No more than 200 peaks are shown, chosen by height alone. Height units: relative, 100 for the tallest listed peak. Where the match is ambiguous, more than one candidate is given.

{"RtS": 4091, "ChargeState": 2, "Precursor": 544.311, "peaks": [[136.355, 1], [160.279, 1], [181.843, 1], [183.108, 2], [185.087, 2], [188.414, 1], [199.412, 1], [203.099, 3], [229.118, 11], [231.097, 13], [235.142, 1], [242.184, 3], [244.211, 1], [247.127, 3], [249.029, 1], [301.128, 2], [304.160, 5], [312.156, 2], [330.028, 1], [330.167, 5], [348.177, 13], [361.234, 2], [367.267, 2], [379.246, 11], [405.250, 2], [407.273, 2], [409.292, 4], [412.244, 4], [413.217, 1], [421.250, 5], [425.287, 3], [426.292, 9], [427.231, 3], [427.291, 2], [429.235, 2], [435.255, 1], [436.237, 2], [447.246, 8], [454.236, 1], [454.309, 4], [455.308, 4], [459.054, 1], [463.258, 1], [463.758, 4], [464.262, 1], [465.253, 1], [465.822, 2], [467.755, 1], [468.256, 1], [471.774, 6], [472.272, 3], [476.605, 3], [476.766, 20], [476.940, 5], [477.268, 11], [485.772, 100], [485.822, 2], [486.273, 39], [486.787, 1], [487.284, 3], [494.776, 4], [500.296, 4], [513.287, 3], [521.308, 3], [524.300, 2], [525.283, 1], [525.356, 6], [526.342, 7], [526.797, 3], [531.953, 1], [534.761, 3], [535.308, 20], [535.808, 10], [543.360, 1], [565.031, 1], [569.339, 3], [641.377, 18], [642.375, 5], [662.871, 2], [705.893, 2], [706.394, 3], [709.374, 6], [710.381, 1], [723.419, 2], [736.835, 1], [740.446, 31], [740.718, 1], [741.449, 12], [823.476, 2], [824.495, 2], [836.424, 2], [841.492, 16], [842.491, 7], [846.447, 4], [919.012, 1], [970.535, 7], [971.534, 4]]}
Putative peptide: KLHYVVTEV, 99%
Mods: none | Formula: C51H82N12O14 | Explained intensity: 71% | Backbone bonds with an ion: 6 of 8 | Protein: Transformation/transcription domain-associated protein (TRRAP, Q9Y4A5)
Peak labels:
229.118: y2-H2O
231.097: int. TE
242.184: b2
247.127: y2
301.128: int. HY
330.167: y3-H2O
348.177: y3
361.234: b3-H2O
379.246: b3
412.244: b7-H2O²⁺
421.250: b7²⁺
429.235: y4-H2O
447.246: y4
463.258: int. YVVT
476.766: b8-H2O²⁺
477.268: b8-H2O²⁺ 13C
485.772: b8²⁺
486.273: b8²⁺ 13C
524.300: b4-H2O
525.283: b4-NH3
535.308: precursor-H2O²⁺
535.808: precursor-H2O²⁺ 13C
641.377: b5
642.375: b5 13C
709.374: y6
710.381: y6 13C
723.419: b6-NH3
740.446: b6
741.449: b6 13C
823.476: b7-H2O
841.492: b7
842.491: b7 13C
970.535: b8
971.534: b8 13C

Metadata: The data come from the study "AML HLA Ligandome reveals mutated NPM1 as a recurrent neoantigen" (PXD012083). Sample species: Homo sapiens. The study profiles HLA class I and class II (HLA-DR) ligandomes of primary acute myeloid leukemia tumor samples and two AML cell lines to look for endogenous neoantigens from recurrent shared mutations such as NPM1. Thirteen patient PBMC samples were each measured three times with complementary acquisition methods on an Orbitrap Elite, and the cell lines were measured on a Fusion Lumos. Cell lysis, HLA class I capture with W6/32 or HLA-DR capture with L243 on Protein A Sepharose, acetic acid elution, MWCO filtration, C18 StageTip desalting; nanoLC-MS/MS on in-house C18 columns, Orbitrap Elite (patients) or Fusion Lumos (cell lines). Conditions of this sample: material: peripheral blood mononuclear cells; clinical group: acute myeloid leukemia; extract: HLA-bound peptides (immunoprecipitation). Data were acquired on peptides that had not been treated with a protease. Peptides were fragmented with CID.